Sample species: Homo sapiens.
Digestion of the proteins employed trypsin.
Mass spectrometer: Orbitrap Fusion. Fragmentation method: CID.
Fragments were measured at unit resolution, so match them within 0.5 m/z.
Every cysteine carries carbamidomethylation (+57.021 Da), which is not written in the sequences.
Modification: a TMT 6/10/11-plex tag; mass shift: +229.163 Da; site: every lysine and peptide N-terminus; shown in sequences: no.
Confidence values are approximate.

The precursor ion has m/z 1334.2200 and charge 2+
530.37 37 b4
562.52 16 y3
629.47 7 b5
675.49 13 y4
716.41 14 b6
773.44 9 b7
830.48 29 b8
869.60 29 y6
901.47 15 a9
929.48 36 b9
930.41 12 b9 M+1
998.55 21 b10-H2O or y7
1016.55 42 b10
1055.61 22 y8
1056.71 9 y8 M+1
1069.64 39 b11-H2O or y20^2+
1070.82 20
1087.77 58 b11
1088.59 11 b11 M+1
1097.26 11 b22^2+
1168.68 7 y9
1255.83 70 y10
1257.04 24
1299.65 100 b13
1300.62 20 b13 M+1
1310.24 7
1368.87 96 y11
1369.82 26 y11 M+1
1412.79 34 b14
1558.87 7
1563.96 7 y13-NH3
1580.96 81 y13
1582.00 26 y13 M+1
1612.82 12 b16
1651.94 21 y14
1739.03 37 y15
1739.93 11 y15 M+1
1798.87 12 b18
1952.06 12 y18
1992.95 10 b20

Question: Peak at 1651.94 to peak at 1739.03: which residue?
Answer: The difference is 87.09, which corresponds to serine (S), residue mass 87.03.

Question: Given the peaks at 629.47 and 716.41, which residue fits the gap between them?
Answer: The observed gap, 86.94, agrees with the residue mass of serine (S), 87.03.

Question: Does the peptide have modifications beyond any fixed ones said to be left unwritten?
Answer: None to report.

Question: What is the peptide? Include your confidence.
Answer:
1. GGADVSGGVSAPDISLGEGHLSVK	very high, 99%

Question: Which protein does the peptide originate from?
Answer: Neuroblast differentiation-associated protein AHNAK (AHNAK, Q09666), residues 5568 to 5591.

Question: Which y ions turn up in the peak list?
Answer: y3, y4, y6, y8, y9, y10, y11, y13, y14, y15 and y18.